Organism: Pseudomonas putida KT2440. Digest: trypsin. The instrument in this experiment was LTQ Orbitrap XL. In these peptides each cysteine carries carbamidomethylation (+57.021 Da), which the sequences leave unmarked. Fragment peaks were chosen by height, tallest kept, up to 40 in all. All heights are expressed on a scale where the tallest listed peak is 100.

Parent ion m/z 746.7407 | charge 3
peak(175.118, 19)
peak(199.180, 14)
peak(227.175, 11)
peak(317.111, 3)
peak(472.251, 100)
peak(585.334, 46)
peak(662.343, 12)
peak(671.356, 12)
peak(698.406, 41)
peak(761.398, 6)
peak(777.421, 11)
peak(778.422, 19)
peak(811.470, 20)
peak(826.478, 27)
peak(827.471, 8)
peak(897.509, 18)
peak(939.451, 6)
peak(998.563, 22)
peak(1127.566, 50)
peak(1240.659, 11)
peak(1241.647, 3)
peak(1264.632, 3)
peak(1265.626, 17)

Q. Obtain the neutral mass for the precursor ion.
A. First m/z − 1.00728, then × 3: 2237.200 Da.

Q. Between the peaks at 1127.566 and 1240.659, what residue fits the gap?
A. The spacing of 113.093 matches leucine or isoleucine (L/I), whose residue mass is 113.084.

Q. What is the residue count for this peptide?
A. It contains 21 residues.

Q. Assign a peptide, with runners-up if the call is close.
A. RALLEDIGSGDITAQLIPAER (90%)

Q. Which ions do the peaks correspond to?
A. 175.118 (y1) | 472.251 (y4) | 585.334 (y5) | 826.478 (y7) | 897.509 (y8) | 998.563 (y9) | 811.470 (b7) | 1127.566 (b11) | 1240.659 (b12) | 671.356 (b13(2+)) | 662.343 (b13-H2O(2+)) | 199.180 (internal LL-CO) | 227.175 (internal LL) | 317.111 (internal GSGD)

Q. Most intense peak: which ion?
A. It is y4 at m/z 472.251: the last 4 residues (PAER), charge 1+.

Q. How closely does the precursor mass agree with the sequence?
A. Compared with the calculated m/z (746.7411), the error amounts to -0.6 ppm.

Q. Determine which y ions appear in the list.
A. y1, y4, y5, y7, y8 and y9.